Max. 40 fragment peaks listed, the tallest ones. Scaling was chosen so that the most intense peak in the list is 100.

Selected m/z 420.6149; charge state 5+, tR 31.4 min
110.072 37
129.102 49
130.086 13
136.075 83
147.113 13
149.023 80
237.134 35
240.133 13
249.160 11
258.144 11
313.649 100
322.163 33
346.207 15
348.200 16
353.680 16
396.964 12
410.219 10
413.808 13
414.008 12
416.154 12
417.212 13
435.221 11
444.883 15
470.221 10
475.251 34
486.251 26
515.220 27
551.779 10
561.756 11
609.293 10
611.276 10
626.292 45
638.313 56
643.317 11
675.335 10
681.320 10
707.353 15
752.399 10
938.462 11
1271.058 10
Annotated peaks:
- 147.113: y1
- 346.207: y3
- 475.251: y4
- 638.313: y5
- 551.779: y9++
- 486.251: y12+++
- 643.317: b5
- 322.163: b5++
- 129.102: y1-H2O
- 130.086: y1-NH3
- 258.144: y2-NH3
- 348.200: b3-NH3
- 626.292: b5-NH3
- 313.649: b5-NH3++
- 417.212: prec-NH3^5
- 237.134: int(VH)
- 416.154: int(HYD)
- 470.221: int(DPEK)
- 515.220: int(VHYD)
- 110.072: imm(H)
- 136.075: imm(Y)
Proposed peptide: KVHYDPEKDVHIYEAQK
ID confidence: 0.90
Close rivals: nothing close
PTMs: none
Formula: C95H143N25O29
Explained intensity: 69%
Protein match: Protein N-lysine methyltransferase METTL21A (METTL21A, Q8WXB1)
Measured neutral mass: 2098.038 Da

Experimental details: The sample was obtained from Homo sapiens. Enzyme used for proteolysis: trypsin. Fragmentation | HCD.